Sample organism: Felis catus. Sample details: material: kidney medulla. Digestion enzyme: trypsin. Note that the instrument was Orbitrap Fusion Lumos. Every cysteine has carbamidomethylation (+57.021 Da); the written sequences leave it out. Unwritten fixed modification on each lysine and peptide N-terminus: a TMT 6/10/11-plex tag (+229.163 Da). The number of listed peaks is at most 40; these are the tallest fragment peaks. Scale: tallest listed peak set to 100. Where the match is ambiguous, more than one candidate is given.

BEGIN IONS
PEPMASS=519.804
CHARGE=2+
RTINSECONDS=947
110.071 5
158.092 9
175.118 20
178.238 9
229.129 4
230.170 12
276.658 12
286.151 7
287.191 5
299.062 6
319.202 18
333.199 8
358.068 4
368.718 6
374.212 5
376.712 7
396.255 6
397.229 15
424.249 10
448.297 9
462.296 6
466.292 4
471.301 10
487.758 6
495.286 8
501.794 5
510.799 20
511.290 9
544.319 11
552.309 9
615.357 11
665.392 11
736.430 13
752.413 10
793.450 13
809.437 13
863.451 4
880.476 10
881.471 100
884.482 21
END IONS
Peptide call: GHAGLAGAR
P(correct): 99%
Modifications: only the fixed ones
Formula: C41[13C]4H76N15[15N]O12
Calculated mass: 1037.5933 Da
Intensity explained: 52%
Taxon: Felis catus
Neutral mass: 1037.593 Da
Peak identities:
mz,ion
510.80,prec-H2O++
175.12,y1+
397.23,b7++
793.45,b7+
736.43,b6+
276.66,b4++
230.17,cleaved tag
615.36,y7+
665.39,b5+
544.32,y6+
424.25,b2+
752.41,y8+
511.29,prec-NH3++
158.09,y1-NH3+
552.31,b4+
495.29,b3+
333.20,b5++
376.71,y8++
286.15,y3-NH3+
396.26,a2+
368.72,b6++
110.07,immonium H
287.19,b1+
374.21,y4+
229.13,y2-NH3+